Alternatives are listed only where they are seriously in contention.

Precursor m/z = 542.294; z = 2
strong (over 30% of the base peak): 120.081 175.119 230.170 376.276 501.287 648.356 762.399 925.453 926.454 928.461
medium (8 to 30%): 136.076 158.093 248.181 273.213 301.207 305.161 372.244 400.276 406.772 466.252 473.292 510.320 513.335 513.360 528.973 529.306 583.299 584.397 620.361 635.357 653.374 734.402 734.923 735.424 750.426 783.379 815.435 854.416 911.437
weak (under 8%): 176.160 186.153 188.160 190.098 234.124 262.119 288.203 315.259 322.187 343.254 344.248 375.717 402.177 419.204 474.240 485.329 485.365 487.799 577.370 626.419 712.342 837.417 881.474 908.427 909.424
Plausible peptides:
* [+229.1629]-AAEFNFR [very strong]
Mods: a TMT 6/10/11-plex tag on the N-terminus | Formula: C47[13C]4H75N12[15N]O13 | Calculated mass: 1082.5712 Da | Explained intensity: 47% | Backbone bonds with an ion: 6 of 6 | Neutral mass: 1082.573 Da
Assignments:
ion	m/z
imm F	120.081
y1-NH3	158.093
y1	175.119
intact tag	230.170
a1	273.213
b1	301.207
y2-NH3	305.161
y2	322.187
a2	344.248
b2	372.244
y3-NH3	419.204
a3	473.292
b3	501.287
y4	583.299
a4	620.361
b4	648.356
y5	712.342
a5	734.402
b5	762.399
y6	783.379

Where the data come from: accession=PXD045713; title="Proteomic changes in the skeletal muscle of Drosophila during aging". The sample was taken from Drosophila melanogaster. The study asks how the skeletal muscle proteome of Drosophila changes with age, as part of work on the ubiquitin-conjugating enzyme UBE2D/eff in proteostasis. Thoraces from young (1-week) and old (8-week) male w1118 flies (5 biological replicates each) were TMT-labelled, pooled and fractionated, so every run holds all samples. Recorded for this sample: run type: fraction series; strain: w1118; material: thorax (skeletal muscle), male; mixed conditions: age 1 week and 8 weeks; fraction: 15. Digested with trypsin. The fragmentation method was HCD, and the measurements were made on Orbitrap Fusion.